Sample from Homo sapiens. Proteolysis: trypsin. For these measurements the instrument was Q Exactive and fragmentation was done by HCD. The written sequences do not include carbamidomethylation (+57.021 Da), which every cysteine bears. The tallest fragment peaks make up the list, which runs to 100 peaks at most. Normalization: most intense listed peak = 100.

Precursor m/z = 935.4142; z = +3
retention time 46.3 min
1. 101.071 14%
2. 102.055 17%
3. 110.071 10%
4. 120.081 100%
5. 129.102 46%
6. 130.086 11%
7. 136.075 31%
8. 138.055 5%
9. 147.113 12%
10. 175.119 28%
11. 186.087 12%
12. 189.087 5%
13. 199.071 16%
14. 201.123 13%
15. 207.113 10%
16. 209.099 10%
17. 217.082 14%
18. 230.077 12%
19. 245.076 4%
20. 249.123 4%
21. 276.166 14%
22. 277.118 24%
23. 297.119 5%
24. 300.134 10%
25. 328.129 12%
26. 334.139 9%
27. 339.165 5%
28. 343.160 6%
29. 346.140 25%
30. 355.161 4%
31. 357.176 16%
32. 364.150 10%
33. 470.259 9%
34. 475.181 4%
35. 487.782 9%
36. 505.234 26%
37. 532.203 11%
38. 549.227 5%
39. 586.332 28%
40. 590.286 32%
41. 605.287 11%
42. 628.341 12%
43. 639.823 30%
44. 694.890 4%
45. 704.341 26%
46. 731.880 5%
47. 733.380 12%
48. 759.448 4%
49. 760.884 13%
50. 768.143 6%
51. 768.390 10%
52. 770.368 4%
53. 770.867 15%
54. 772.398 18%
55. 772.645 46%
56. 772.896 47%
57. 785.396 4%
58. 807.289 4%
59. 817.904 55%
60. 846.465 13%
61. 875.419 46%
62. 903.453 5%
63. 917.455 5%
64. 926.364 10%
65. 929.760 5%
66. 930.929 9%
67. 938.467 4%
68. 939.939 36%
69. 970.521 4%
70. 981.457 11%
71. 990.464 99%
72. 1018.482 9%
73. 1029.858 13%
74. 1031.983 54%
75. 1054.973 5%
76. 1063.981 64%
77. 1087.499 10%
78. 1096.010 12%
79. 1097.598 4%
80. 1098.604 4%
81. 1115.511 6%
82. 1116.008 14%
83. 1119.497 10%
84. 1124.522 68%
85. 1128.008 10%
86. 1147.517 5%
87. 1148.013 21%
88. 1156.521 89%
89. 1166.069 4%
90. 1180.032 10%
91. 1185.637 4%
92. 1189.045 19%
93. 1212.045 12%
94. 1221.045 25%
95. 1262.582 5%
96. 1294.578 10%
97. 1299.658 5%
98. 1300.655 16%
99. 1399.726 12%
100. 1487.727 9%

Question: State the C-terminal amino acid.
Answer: Arginine, R.

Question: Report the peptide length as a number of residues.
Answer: 24 residues long.

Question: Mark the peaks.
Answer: 175.119 (y1 +R) | 505.234 (y8++) | 590.286 (y10++ +GI) | 639.823 (y11++ +V) | 704.341 (y12++ +E) | 760.884 (y13++ +I) | 817.904 (y14++ +N) | 875.419 (y15++ +D) | 939.939 (y16++ +E) | 990.464 (y17++ +T) | 1063.981 (y18++ +M(+15.99)) | 1128.008 (y19++ +Q) | 1156.521 (y20++ +G) | 1221.045 (y21++ +E) | 1294.578 (y22++ +F) | 217.082 (b2 +ES) | 364.150 (b3 +F) | 926.364 (b8) | 930.929 (y16-H2O++) | 981.457 (y17-H2O++) | 1031.983 (y18-CH4SO++) | 1054.973 (y18-H2O++) | 1096.010 (y19-CH4SO++) | 1119.497 (y19-NH3++) | 1124.522 (y20-CH4SO++) | 1147.517 (y20-H2O++) | 1148.013 (y20-NH3++) | 1189.045 (y21-CH4SO++) | 1212.045 (y21-H2O++) | 1262.582 (y22-CH4SO++) | 199.071 (b2-H2O) | 346.140 (b3-H2O) | 475.181 (b4-H2O) | 532.203 (b5-H2O) | 807.289 (b7-H2O) | 102.055 (a1) | 189.087 (a2) | 186.087 (internal GQ) | 230.077 (internal DN) | 245.076 (internal ED) | 249.123 (internal FE-CO) | 277.118 (internal FE) | 334.139 (internal FEG) | 339.165 (internal NIE-H2O) | 343.160 (internal DNI) | 357.176 (internal NIE) | 101.071 (imm. Q) | 120.081 (imm. F)

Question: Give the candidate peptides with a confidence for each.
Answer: ESFEGQM(+15.99)TEDNIEVGICNEAGFRR
How sure: 0.99